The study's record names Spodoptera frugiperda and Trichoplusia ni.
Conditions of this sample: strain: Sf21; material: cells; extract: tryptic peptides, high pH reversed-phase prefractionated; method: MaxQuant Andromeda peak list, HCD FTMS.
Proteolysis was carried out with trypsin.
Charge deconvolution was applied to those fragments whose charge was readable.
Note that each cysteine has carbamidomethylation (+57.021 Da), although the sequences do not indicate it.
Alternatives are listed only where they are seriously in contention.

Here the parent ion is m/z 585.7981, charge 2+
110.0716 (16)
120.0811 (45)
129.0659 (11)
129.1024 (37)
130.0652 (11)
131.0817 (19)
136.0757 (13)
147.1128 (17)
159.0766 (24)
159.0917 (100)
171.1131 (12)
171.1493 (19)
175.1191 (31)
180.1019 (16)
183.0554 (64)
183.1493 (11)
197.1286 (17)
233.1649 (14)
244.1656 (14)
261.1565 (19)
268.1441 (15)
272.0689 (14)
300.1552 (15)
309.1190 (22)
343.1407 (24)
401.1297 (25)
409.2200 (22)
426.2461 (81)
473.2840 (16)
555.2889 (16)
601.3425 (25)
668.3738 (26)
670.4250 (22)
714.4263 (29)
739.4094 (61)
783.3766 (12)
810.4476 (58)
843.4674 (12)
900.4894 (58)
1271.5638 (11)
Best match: SSWAALEPGPR
P(correct): 0.99
Mods: none
Elemental formula: C52H79N15O16
Mass error: -1.1 ppm
Matched intensity: 39%
Bond coverage: 6 of 10
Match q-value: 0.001
Neutral mass: 1169.582 Da
Matched peaks: immonium W (159.09) | y4 (426.25) | y7 (739.41) | y8 (810.45) | y1 (175.12) | y6 (668.37) | b3-H2O (343.14) | y4-NH3 (409.22) | y5 (555.29)